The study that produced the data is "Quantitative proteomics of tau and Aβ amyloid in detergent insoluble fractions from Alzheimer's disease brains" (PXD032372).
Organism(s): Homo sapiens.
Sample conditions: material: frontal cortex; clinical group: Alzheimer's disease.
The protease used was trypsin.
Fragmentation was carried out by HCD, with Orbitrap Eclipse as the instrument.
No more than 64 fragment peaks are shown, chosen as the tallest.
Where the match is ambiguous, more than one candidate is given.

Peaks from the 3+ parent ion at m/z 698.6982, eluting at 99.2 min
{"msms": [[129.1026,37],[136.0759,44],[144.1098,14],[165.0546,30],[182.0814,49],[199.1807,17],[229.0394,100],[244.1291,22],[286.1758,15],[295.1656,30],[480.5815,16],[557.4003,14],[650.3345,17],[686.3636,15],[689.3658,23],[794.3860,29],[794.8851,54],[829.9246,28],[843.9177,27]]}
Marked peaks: y1 +Y (182.0814), y2 +L (295.1656), b2 +KD (244.1291), b6 (689.3658), b11^2+ (650.3345), b14^2+ +AC[Carbamidomethyl]G (794.3860), b15^2+ +V (843.9177), Imm-Y (136.0759), b14^2+ isotope (794.8851)
Putative peptide: KDPYGKPVDIWAC[Carbamidomethyl]GVILY
Posterior probability: 45%
Not ruled out: KDPYGKPVDLWAC[Carbamidomethyl]GVILY [45%]
The I/L forms fit the peaks equally well.
Measured neutral mass: 2093.073 Da